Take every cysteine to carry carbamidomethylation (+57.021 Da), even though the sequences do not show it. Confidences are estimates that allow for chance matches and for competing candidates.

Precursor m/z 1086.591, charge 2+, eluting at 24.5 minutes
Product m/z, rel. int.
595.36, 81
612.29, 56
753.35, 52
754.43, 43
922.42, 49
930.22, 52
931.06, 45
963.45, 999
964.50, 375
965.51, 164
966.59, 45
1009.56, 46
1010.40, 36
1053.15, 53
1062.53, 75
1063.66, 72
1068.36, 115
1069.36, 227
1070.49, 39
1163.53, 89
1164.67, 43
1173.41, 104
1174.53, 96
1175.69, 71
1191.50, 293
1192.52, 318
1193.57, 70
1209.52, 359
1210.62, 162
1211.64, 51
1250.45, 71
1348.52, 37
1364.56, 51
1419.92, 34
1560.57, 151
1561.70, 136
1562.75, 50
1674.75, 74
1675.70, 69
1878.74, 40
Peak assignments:
y6 753.35
y8 963.45
y9 1062.53
y10 1163.53
y11 1250.45
y12 1364.56
y14 1560.57
y15 1674.75
b6 612.29
b9 922.42
b10 1009.56
b12 1209.52
b14 1419.92
b6-NH3 595.36
b12-H2O 1191.50
b12-NH3 1192.52
y8 M+1 964.50
b10 M+1 1010.40
y10 M+1 1164.67
b12-NH3 M+1 1193.57
b12 M+1 1210.62
y14 M+1 1561.70
y15 M+1 1675.70
Best candidate: TLVIANPVNSTVPICAEVFK
ID confidence: 99%
PTMs: only the fixed ones; Molecular formula: C98H162N24O29S; Share of listed intensity explained: 74%; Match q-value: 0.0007; Residues the ladder does not order: T1-A5, P7-V8, P13-I14, C15-K20

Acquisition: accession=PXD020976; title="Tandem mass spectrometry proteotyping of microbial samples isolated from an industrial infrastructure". Proteins were proteolysed with trypsin. The spectra were recorded on LTQ Orbitrap. Fragment masses are of low resolution, good to about 0.5 m/z.